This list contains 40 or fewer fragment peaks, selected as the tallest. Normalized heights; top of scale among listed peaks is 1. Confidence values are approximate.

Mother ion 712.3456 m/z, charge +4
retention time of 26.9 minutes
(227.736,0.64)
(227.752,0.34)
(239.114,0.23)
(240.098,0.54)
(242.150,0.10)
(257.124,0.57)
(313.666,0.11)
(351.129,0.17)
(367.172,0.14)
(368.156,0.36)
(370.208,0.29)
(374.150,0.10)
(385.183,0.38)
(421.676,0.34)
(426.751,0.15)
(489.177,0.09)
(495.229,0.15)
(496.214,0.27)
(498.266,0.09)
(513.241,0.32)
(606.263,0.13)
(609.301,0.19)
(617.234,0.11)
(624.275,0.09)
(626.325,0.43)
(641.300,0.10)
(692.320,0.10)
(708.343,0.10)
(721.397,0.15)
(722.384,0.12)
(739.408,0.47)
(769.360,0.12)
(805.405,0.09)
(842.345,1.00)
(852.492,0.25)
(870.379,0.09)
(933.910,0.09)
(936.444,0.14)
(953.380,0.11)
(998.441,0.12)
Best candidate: QQQQLLIQQQQQQQQQPQQN(deam)HMS [good, 95%]
Molecular formula: C116H188N40O42S
Calculated mass: 2845.3526 Da
Error: +0.3 ppm
Backbone bonds with an ion: 11 of 22
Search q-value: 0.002
Stretches of unproven order: P17-Q18, H21-S23
Annotated peaks: {"239.114": "b2-H2O", "240.098": "b2-NH3", "242.150": "QL internal", "257.124": "b2", "367.172": "b3-H2O", "368.156": "b3-NH3", "370.208": "QQL internal", "374.150": "y3", "385.183": "b3", "421.676": "y7(2+)", "489.177": "y4", "495.229": "b4-H2O", "496.214": "b4-NH3", "498.266": "QQQL internal", "513.241": "b4", "606.263": "PQQN(deam)H internal", "609.301": "b5-NH3", "617.234": "y5", "626.325": "b5", "721.397": "b6-H2O", "722.384": "b6-NH3", "739.408": "b6", "842.345": "y7", "852.492": "b7", "933.910": "y15(2+)", "953.380": "y8-NH3"}

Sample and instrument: The sample was digested using trypsin. The experiment used HCD for fragmentation.